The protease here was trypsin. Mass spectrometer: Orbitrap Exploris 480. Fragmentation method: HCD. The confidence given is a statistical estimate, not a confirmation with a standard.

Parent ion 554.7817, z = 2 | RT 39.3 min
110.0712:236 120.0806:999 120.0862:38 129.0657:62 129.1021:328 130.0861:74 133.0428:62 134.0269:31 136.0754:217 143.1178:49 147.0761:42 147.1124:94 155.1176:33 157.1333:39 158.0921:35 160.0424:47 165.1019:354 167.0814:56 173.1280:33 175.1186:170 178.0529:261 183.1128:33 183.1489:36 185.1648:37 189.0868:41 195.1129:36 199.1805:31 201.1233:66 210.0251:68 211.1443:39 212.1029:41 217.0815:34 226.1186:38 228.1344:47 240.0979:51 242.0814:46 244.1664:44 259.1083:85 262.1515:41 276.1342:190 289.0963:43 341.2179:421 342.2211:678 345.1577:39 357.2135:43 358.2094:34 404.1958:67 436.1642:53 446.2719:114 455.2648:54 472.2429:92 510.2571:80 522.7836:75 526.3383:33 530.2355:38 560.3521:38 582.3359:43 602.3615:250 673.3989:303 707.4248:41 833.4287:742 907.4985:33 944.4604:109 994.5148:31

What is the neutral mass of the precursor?
Applying (m/z − 1.00728) × 2 yields 1107.549 Da.

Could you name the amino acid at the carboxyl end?
That is arginine (R).

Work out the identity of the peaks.
120.0806 immonium F, 833.4287 y8, 341.2179 int(GVAL), 673.3989 y7, 602.3615 y6, 276.1342 b2, 175.1186 y1, 446.2719 y4, 944.4604 y9-NH3, 472.2429 y9-H2O++, 259.1083 b2-NH3, 201.1233 int(LS), 129.0657 int(AG), 133.0428 immonium C(cam), 436.1642 b3, 228.1344 int(AGV), 289.0963 int(QC(+57.02)), 262.1515 y2, 158.0921 y1-NH3, 358.2094 y3-NH3, 183.1128 int(LS-H2O), 173.1280 int(LS-CO)

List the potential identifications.
FQC(+57.02)AGVALSR 99%

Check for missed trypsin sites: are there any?
None.

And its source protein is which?
Glycinin G1 (GY1, P04776, Glycine max), residues 62 to 71; number of other genes with the same peptide: 2.

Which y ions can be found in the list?
y1, y2, y4, y6, y7 and y8.

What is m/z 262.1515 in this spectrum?
m/z 262.1515 is y2: the last 2 residues (SR), charge 1+.